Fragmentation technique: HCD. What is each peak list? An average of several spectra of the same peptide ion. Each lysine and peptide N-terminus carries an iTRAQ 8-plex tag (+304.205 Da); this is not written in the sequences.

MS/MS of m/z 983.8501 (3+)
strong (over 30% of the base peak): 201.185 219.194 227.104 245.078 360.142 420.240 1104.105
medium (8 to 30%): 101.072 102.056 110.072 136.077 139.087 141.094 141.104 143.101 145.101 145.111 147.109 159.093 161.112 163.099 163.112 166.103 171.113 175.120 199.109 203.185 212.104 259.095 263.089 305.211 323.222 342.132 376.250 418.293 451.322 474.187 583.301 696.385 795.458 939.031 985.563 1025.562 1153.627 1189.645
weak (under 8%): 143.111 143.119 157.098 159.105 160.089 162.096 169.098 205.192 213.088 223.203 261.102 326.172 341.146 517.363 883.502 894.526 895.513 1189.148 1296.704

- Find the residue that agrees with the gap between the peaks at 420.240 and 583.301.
  Subtraction gives 163.061, which matches the residue mass of tyrosine (Y) (163.063).

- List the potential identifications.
  DYLVVATTRPETLLGDTGVAVNPED - firm

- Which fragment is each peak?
  y2 at 263.089, y3 at 360.142, y4 at 474.187, b1 at 420.240, b2 at 583.301, b3 at 696.385, b4 at 795.458, b5 at 894.526, b14++ at 939.031, b18++ at 1104.105, b19++ at 1153.627, b20++ at 1189.148, y2-H2O at 245.078, y3-H2O at 342.132, int. NPE at 341.146, imm. E at 102.056, imm. Y at 136.077, tag ion at 305.211, b20++ M+1 at 1189.645

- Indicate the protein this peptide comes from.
  Valine--tRNA ligase (valS, P07118), residues 215 to 239.

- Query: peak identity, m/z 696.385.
  Ion: b3. m/z: 696.385. Corresponds to the first 3 residues (DYL), charge 1+.

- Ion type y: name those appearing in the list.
  y2, y3 and y4.